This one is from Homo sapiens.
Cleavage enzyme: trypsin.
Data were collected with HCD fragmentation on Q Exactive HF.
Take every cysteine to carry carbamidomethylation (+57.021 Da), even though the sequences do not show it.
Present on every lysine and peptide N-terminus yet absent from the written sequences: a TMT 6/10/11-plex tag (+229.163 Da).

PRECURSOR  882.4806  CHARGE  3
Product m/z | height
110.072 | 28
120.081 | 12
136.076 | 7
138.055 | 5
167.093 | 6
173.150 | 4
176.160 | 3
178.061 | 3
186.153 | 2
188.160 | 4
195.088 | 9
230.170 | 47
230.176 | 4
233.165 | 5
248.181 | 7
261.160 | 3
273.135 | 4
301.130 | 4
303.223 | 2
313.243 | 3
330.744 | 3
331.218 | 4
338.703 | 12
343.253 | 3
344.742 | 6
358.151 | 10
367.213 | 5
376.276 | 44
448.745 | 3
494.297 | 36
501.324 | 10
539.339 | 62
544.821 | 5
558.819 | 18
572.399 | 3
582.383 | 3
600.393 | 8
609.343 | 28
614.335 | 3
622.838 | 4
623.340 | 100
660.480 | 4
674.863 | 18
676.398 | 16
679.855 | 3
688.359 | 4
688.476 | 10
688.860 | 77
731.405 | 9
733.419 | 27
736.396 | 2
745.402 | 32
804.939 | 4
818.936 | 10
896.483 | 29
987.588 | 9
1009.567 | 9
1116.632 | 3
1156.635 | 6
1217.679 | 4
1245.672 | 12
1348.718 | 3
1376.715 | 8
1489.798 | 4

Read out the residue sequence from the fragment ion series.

At charge 3+, a precursor m/z of 882.4806 gives a neutral mass of 2644.420 Da.

From the C-terminus, the y series, with water plus one proton (19.018) as its origin:
y1 376.276: +357.258 = K(+229.16)
y2 539.339: +163.063 = Y
y3 676.398: +137.059 = H
y4 733.419: +57.021 = G
y5 896.483: +163.064 = Y
y6 1009.567: +113.084 = L/I
y7 1156.635: +147.068 = F
Difference between MH+ and the last y ion: 1488.79 = residues left unassigned

Here is the b series, read from the N-terminus and starting from a proton (1.007):
b1 331.218: +330.211 = T with the terminal +229.16
b2 688.476: +357.258 = K(+229.16)
b(n) 987.588: +299.112 = residues left unassigned
b(n) 1116.632: +129.044 = E
b(n) 1245.672: +129.040 = E
b(n) 1376.715: +131.043 = M
b(n) 1489.798: +113.083 = L/I

The steps fix TK[299.112 Da]EEMLFLYGHYK, where a mass stands for residues that they leave open. Each L may be isoleucine.

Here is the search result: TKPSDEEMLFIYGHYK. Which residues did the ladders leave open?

Gap 299.112 -> PSD (299.112)
Total: 2644.418 Da calculated, 2644.420 Da from the precursor.

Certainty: 99%
Matched peaks:
ion	m/z
H immonium	110.072
F immonium	120.081
Y immonium	136.076
int. GH-CO	167.093
int. GH	195.088
tag ion	230.170
int. LF-CO	233.165
int. LF	261.160
int. HY-CO	273.135
int. HY	301.130
a1	303.223
b1	331.218
y3²⁺	338.703
b2²⁺	344.742
int. YGH	358.151
y4²⁺	367.213
y1	376.276
y5²⁺	448.745
b5²⁺	494.297
y2	539.339
b6²⁺	558.819
b7-H2O²⁺	614.335
b7²⁺	623.340
a2	660.480
y3	676.398
b8-H2O²⁺	679.855
b2	688.476
b8²⁺	688.860
y4	733.419
b9-H2O²⁺	736.396
b9²⁺	745.402
b10²⁺	818.936
y5	896.483
b5	987.588
y6	1009.567
b6	1116.632
y7	1156.635
a7	1217.679
b7	1245.672
a8	1348.718
b8	1376.715
b9	1489.798